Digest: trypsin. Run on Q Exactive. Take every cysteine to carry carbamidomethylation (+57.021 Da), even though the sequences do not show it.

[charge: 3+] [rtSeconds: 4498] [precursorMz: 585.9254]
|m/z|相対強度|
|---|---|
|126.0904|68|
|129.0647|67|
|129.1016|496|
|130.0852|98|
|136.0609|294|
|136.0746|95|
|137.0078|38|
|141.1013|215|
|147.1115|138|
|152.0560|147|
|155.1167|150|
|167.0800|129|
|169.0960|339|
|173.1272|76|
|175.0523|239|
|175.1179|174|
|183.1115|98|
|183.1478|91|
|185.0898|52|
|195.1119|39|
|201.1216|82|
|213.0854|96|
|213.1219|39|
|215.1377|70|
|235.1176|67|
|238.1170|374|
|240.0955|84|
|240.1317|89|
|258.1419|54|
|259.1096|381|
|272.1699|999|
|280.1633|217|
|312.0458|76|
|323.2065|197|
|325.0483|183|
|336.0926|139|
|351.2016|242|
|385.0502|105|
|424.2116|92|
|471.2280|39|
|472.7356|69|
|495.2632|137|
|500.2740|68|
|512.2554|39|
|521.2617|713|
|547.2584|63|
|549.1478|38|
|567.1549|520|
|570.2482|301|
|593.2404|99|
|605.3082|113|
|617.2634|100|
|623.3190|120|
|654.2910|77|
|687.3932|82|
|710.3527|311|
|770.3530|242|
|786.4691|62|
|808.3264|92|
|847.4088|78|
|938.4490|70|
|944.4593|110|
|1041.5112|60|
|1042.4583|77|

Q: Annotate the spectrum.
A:
- 175.1179: y1
- 272.1699: y2
- 593.2404: y5
- 808.3264: y8
- 570.2482: y11++
- 654.2910: y13++
- 169.0960: b2
- 336.0926: b3
- 617.2634: b6
- 495.2632: y5-H3PO4
- 623.3190: y7-H3PO4
- 710.3527: y8-H3PO4
- 847.4088: y9-H3PO4
- 424.2116: y9-H3PO4++
- 944.4593: y10-H3PO4
- 472.7356: y10-H3PO4++
- 1041.5112: y11-H3PO4
- 521.2617: y11-H3PO4++
- 605.3082: y13-H3PO4++
- 238.1170: b3-H3PO4
- 351.2016: b4-H3PO4
- 141.1013: a2
- 129.0647: int GA
- 195.1119: int PP
- 235.1176: int PH
- 547.2584: int PPHSGA

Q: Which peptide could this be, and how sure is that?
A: APS[Phospho]LPAPPHSGAPGS[Phospho]PR (99%)

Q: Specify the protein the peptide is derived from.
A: Ankyrin repeat domain-containing protein 34A (Ankrd34a, Q5BJT1, Rattus norvegicus), residues 446 to 462.

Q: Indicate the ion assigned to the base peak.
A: The peak at m/z 272.1699 is assigned to y2, which represents the last 2 residues (PR), charge 1+.